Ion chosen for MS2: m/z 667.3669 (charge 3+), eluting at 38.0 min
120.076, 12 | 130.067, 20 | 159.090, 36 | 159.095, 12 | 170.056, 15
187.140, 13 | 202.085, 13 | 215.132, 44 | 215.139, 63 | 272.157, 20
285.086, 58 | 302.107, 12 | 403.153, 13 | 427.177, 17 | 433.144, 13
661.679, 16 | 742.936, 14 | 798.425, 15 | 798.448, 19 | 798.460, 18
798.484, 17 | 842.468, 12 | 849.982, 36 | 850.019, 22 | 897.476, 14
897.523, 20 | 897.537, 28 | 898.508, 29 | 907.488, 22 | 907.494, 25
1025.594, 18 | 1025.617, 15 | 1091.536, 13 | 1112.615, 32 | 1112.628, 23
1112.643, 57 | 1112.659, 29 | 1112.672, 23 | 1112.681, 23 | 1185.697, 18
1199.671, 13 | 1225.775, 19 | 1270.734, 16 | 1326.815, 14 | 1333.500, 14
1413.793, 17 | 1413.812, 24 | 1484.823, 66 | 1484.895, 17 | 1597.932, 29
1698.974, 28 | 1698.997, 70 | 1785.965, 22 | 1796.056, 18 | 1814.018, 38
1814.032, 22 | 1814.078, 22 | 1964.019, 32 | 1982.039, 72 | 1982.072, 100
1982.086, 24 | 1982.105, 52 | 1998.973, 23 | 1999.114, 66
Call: WDTLASTLSKVREQLGPV
Assignment confidence: near certain
Could also be: n/a
Formula: C89H146N24O28 | Monoisotopic mass: 1999.0738 Da | Error: +2.5 ppm | Matched intensity: 36% | From protein: Apolipoprotein A-I (APOA1, P15497) | Residues: 73-90 | Observed mass: 1999.079 Da
Marked peaks:
m/z 159.090: imm(W)
m/z 215.139: y2
m/z 272.157: y3
m/z 302.107: b2
m/z 403.153: b3
m/z 661.679: p-NH3^3+
m/z 742.936: y14^2+
m/z 798.448: y7
m/z 849.982: y16^2+
m/z 897.523: y8
m/z 898.508: y17-H2O^2+
m/z 907.494: y17^2+
m/z 1025.617: y9
m/z 1112.643: y10
m/z 1225.775: y11
m/z 1326.815: y12
m/z 1413.812: y13
m/z 1484.823: y14
m/z 1597.932: y15
m/z 1698.974: y16
m/z 1785.965: b16
m/z 1796.056: y17-H2O
m/z 1814.018: y17

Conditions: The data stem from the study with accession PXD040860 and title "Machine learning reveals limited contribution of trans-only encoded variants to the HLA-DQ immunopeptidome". The analysed material came from Homo sapiens. Sample details: run type: fraction series; strain: IHW09013; material: HLA-homozygous B lymphoblastoid cells; medium: RPMI with 15% fetal bovine serum and sodium pyruvate; extract: HLA-DQ-bound peptides (SPVL3 antibody affinity eluate); fraction: RP-HPLC fraction 26. Take into account that no protease digestion was applied to these peptides. The peptides were measured on TripleTOF 5600.